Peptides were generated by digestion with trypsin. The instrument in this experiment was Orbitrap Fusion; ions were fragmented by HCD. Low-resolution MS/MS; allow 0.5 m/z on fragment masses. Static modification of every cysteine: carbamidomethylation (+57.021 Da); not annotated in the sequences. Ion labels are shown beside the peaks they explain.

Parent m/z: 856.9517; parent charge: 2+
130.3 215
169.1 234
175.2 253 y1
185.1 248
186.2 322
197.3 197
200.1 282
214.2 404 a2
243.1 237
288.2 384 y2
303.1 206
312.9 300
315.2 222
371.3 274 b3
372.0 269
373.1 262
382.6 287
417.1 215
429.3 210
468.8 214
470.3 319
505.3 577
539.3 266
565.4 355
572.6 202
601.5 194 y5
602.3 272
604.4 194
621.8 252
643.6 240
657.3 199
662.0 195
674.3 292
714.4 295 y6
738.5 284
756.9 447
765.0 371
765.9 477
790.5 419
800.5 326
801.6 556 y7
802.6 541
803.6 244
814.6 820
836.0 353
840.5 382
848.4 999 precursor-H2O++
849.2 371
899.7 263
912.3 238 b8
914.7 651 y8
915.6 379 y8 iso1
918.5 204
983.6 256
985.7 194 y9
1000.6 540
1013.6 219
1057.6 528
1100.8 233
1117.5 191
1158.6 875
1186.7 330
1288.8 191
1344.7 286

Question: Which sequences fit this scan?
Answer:
1. QIEDQNALSINQALR	99%

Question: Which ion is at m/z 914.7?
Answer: Ion y8 is the peak at m/z 914.7: the last 8 residues (LSINQALR), charge 1+.

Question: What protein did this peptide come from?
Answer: Putative TonB-dependent siderophore receptor (TK0001_1338, A0A2N9ALA0), residues 110 to 124 (shared; other genes: 1).